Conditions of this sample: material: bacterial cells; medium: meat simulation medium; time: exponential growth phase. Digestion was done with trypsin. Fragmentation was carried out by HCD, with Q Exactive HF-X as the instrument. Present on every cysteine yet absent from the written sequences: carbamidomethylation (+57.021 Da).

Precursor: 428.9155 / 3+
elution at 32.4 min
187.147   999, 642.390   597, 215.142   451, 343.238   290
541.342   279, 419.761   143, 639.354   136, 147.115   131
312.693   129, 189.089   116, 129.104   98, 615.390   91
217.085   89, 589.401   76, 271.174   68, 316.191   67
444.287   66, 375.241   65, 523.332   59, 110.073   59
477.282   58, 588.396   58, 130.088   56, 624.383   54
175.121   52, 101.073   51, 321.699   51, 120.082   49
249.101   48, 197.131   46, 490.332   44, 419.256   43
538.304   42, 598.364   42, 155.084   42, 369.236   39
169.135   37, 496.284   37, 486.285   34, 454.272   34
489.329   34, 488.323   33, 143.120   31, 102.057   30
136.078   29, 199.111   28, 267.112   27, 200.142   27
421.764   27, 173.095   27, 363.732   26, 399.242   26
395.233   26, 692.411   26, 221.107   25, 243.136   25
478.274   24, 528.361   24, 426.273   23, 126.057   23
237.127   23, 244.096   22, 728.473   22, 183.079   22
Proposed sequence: EALENISGKPVK
ID confidence: 0.90
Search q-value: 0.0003
Protein match: ATP-dependent helicase/nuclease subunit A (addA, A0AAW9JRN0)
Species: Carnobacterium maltaromaticum
Neutral mass: 1283.725 Da
Order taken from the database: E1-L3, G8-K9, P10-V11
Annotated peaks: y1+ (147.115) | y3+ (343.238) | y5+ (528.361) | y6+ (615.390) | y7+ (728.473) | y8++ (421.764) | y9++ (486.285) | y1-H2O+ (129.104) | y1-NH3+ (130.088) | y6-NH3+ (598.364) | y9-H2O++ (477.282) | b2-H2O+ (183.079) | a1+ (102.057) | a2+ (173.095)